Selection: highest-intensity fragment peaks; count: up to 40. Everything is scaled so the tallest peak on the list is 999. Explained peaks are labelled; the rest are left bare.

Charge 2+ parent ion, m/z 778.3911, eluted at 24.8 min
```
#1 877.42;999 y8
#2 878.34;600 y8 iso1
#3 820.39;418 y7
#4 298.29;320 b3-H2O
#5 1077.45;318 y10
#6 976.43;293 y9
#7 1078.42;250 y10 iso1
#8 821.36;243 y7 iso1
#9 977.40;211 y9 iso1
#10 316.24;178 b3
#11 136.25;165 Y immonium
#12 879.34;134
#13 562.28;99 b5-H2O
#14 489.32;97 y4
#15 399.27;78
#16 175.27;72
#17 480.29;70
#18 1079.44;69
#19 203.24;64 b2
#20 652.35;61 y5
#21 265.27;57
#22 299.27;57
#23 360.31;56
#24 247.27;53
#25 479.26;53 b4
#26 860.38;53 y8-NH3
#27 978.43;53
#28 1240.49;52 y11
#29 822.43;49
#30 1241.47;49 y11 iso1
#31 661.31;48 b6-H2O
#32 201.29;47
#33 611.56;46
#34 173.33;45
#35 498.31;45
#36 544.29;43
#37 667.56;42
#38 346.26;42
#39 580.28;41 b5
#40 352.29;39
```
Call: DSLYTVGPAYSLNR (confidence 99%)
PTMs: none; Elemental formula: C69H106N18O23; Calculated mass: 1554.7678 Da; Intensity explained: 81%; Backbone bonds with an ion: 8 of 13; Protein match: RE01730p (Swim, Q7JWQ7); Taxon: Drosophila melanogaster

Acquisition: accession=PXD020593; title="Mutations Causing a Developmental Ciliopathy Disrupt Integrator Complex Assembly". The study's record names Drosophila melanogaster and Homo sapiens. Sample details: strain: S2. The digesting enzyme was trypsin. Measurements were performed with Orbitrap Fusion as the instrument. Fragment masses are of low resolution, good to about 0.5 m/z.